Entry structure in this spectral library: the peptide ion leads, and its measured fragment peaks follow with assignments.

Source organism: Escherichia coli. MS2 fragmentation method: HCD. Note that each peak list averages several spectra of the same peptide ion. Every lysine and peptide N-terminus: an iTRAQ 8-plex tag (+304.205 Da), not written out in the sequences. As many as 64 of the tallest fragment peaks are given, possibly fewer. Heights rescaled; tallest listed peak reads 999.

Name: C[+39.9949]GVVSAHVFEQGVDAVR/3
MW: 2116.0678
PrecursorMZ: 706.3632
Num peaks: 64
101.072 58 imm Q
102.056 49 imm E
110.072 999 imm H
130.066 74
136.077 174
139.087 67
141.103 65
143.101 78
145.101 109
145.111 52
147.109 83
149.117 61
157.098 54
158.094 58 y1-NH3
159.093 416
161.111 65
162.095 64
163.099 64
163.112 62
166.103 132
175.120 308 y1
181.110 52
189.089 50
201.184 260
203.185 67
205.191 99
217.083 48
219.195 285
221.196 67
223.202 111
233.130 48
240.136 61
258.092 111
259.095 163
272.106 51
300.102 73
305.212 92 whole tag
323.222 616
345.227 230 y3
399.171 53
440.281 54
451.320 114
452.279 60
468.193 63
485.759 430
499.757 240 b7 2+
549.293 65 b8 2+
560.298 47 y10 2+
616.346 99 y6
679.380 114
727.382 59 y7-NH3
744.405 82 y7
833.454 66 a6
861.446 191 b6
864.475 180
873.448 111 y8
963.573 50
964.542 49
998.507 66 b7
1020.517 293 y9
1110.651 84
1119.585 132 y10
1220.633 75
1221.630 101
Probability correct: 99%

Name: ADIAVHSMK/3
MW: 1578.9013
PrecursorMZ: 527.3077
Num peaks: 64
101.072 80
102.056 57
104.053 33 imm M
110.072 999 imm H
129.103 38
136.076 270
139.087 78
141.093 55
141.103 84
143.100 97
145.100 125
145.110 70
147.109 123
149.117 63
153.109 63
157.098 66
158.082 101
159.104 71
160.088 175
161.111 88
162.095 116
163.098 490
163.111 121
165.099 34
165.118 134
166.102 714
175.120 127
176.115 40
201.184 360
203.184 97
205.191 113
217.082 35
219.194 302
221.195 72
223.201 82
225.099 62
233.130 60
249.053 172
259.094 48
305.210 118 whole tag
323.221 92
325.658 38
376.247 99 b1
388.246 31
394.723 56 y4-H2O 2+
403.728 84 y4 2+
451.317 243 y1
452.246 79
456.266 34 b6 2+
490.280 45
491.275 355 b2
508.338 152
539.279 34
582.358 84 y2
604.363 167 b3
640.327 31
668.315 107
669.393 148 y3
671.397 79
675.397 311 b4
774.467 139 b5
781.403 34
782.423 47
806.449 47 y4
Probability correct: 99%

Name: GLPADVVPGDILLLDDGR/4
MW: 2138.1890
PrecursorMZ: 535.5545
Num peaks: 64
127.087 42 internal PG-CO
141.103 53 internal PA-CO
149.046 58
155.082 107 internal PG
158.093 97 y1-NH3
163.099 156
166.102 399
167.056 328
169.098 47 internal PA
172.109 36
173.093 38
175.120 95 y1
178.078 151
187.109 65
198.124 77
199.182 138 internal IL-CO
201.124 52
201.184 44
215.116 36 y2-NH3
219.195 48
223.064 40
227.176 79 internal IL
232.141 711 y2
239.096 91
270.110 980 internal PGD
272.101 52
281.051 55
284.125 355 internal PAD
286.140 41 internal ADV
299.063 999
330.142 33 y3-NH3
344.978 107
347.169 342 y3
355.199 279
359.030 110
362.233 489 b1
369.177 32 internal VPGD
379.721 44
383.195 302 internal PADV
415.039 254
415.213 48
447.321 228 a2
451.318 56
462.197 240 y4
468.287 54
474.314 50
475.318 737 b2
482.263 63 internal PADVV
496.280 64 internal PGDIL
503.109 39
575.282 422 y5
643.407 36 b4
688.366 352 y6
758.436 560 b5
801.451 170 y7
857.505 252 b6
897.425 33
914.535 44 y8
956.573 210 b7
1086.586 60 y10
1087.573 34 y10 isotope
1183.648 60 y11
1184.628 32
1225.666 40 b10
Probability correct: 99%